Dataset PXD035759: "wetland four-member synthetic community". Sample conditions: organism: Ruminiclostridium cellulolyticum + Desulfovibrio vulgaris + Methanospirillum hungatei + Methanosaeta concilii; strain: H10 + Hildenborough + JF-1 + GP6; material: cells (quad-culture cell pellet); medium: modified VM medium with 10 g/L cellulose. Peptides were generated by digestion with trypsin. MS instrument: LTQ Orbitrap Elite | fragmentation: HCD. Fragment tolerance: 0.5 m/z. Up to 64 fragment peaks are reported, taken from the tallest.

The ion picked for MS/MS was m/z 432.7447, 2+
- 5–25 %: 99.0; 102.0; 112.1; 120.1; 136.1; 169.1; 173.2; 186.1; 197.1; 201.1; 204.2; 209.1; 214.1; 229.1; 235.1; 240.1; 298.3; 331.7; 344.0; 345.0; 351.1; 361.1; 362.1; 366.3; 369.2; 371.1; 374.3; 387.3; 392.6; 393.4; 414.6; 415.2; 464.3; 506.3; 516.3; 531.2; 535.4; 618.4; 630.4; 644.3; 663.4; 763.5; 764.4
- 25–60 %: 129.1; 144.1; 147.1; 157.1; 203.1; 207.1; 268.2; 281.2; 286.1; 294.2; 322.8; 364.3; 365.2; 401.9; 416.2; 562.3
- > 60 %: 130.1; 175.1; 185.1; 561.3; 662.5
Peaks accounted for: {"120.1": "F immonium", "129.1": "y1-H2O", "130.1": "y1-NH3", "147.1": "y1", "175.1": "a2", "185.1": "b2-H2O", "203.1": "b2", "281.2": "y5++", "286.1": "b3-H2O", "294.2": "y2", "331.7": "y6++", "365.2": "y3", "366.3": "y3 isotope", "464.3": "y4", "561.3": "y5", "562.3": "y5 isotope", "644.3": "y6-H2O", "662.5": "y6", "663.4": "y6 isotope", "763.5": "y7", "764.4": "y7 isotope"}
Best candidate: TTTPVAFK [99%]
Modified residues: none
Mass error: -0.5 ppm
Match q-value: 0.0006
Neutral mass: 863.475 Da